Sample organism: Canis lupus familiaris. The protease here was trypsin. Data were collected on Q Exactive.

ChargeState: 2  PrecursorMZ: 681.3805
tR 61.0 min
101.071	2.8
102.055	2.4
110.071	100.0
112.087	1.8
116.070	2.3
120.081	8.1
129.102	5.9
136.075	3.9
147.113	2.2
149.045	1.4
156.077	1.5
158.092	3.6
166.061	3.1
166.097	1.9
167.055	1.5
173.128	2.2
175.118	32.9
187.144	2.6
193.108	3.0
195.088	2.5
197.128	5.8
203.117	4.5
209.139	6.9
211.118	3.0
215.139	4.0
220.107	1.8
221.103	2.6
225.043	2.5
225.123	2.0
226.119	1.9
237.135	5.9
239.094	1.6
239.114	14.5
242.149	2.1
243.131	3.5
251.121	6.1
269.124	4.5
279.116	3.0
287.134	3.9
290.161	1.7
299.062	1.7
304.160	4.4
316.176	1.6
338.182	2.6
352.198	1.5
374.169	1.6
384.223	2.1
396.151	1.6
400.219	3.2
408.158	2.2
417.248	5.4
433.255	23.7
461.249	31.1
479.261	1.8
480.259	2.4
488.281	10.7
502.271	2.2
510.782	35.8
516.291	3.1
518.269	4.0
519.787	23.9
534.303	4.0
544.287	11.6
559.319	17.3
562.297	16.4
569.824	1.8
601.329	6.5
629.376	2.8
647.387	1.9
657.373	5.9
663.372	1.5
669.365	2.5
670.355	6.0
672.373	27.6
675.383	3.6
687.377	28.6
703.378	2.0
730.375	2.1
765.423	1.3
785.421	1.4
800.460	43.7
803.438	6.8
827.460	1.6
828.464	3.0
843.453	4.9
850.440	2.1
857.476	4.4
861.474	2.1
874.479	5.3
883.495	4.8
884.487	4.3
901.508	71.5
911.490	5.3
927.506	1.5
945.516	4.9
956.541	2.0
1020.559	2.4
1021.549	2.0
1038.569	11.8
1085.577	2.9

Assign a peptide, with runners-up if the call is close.
(pyro)-QLVHTLQAALER [99%]

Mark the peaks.
101.071	imm Q
102.055	imm E
110.071	imm H
112.087	imm R-NH3
158.092	y1-NH3
175.118	y1
187.144	TL-CO internal
197.128	a2
209.139	VH-CO internal
211.118	HT-CO internal
215.139	TL internal
221.103	HT-H2O internal
225.123	b2
237.135	VH internal
239.114	HT internal
242.149	LQ internal
243.131	LE internal
287.134	y2-NH3
304.160	y2
338.182	VHT internal
352.198	HTL internal
384.223	LQAA internal
400.219	y3-NH3
417.248	y3
433.255	a4
461.249	b4
480.259	HTLQ internal
488.281	y4
510.782	y9-H2O++
519.787	y9++
534.303	a5
544.287	b5-H2O
559.319	y5
562.297	b5
647.387	a6
657.373	b6-H2O
669.365	y6-H2O
670.355	y6-NH3
672.373	prec-H2O++
675.383	b6
687.377	y6
785.421	b7-H2O
800.460	y7
803.438	b7
874.479	b8
883.495	y8-H2O
884.487	y8-NH3
901.508	y8
927.506	b9-H2O
945.516	b9
1020.559	y9-H2O
1021.549	y9-NH3
1038.569	y9

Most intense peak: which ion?
The ion observed at m/z 110.071 is imm H. It represents the immonium ion of histidine.